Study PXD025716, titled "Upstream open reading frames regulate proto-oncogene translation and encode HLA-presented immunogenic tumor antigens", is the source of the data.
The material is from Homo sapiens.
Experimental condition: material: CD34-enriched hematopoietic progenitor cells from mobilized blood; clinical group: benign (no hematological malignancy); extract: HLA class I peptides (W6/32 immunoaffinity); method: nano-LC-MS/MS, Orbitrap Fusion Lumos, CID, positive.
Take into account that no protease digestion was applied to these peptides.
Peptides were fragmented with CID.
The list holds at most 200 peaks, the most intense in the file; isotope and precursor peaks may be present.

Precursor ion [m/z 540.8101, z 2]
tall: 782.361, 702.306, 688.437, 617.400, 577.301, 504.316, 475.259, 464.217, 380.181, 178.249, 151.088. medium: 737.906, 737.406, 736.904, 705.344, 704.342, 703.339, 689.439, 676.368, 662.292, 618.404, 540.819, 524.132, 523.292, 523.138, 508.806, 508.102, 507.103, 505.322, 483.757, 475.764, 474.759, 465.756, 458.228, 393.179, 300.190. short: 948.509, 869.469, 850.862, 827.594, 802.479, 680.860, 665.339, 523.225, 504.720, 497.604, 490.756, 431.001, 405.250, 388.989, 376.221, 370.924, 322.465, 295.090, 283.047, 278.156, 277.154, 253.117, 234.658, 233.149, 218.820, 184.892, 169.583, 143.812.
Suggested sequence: KYLVLANM[Oxidation]L
Match confidence: 99%
Share of listed intensity explained: 38%
Bonds covered: 6 of 8
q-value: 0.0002
Protein: COP9 signalosome complex subunit 2 (COPS2, P61201)
Species: Homo sapiens
Fragment annotation: int YLV 376.221, y(3) 393.179, b(3) 405.250, y(4) 464.217, b(8)++ 475.259, b(8)++ isotope 475.764, b(4) 504.316, b(4) isotope 505.322, parent-CH4SO++ 508.806, y(5) 577.301, b(5) 617.400, b(5) isotope 618.404, y(6) 676.368, b(6) 688.437, b(6) isotope 689.439, b(7) 802.479